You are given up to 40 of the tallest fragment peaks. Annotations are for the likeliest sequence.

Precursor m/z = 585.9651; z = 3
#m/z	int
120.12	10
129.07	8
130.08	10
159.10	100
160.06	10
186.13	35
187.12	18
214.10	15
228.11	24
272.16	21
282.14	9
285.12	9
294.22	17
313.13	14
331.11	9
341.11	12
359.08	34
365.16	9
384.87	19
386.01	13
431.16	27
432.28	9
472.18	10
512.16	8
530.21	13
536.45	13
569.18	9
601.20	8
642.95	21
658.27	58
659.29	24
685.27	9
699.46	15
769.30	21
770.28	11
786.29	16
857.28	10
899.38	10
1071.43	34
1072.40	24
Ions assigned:
294.22: y(2)
431.16: y(3)
530.21: y(4)
601.20: y(5)
658.27: y(6)
786.29: y(7)
899.38: y(8)
1071.43: y(10)
536.45: y(10)^2+
642.95: y(12)^2+
699.46: y(13)^2+
359.08: b(3)
472.18: b(4)
685.27: b(6)
857.28: b(8)
129.07: y(1)-18
130.08: y(1)-17
512.16: y(4)-18
769.30: y(7)-17
341.11: b(3)-18
331.11: a(3)
569.18: b(5)-17 or b(11)-18^2+
120.12: Imm-F
159.10: Imm-W
432.28: y(3) iso1
659.29: y(6) iso1
770.28: y(7)-17 iso1
1072.40: y(10) iso1
Putative IDs:
- N[Deamidated]GWINVGDLQGAVHFK [98%]
Elemental formula: C80H118N22O23
Error: -0.3 ppm
Bonds covered: 10 of 15
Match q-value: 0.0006
Order not shown by the fragments: N1-W3, N5-V6, G7-D8, F15-K16

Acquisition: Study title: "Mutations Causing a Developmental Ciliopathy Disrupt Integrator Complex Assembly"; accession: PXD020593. Organisms in this study: Drosophila melanogaster and Homo sapiens. Cleavage enzyme: trypsin. Run on Orbitrap Fusion. Fragment m/z values are accurate only to about 0.5.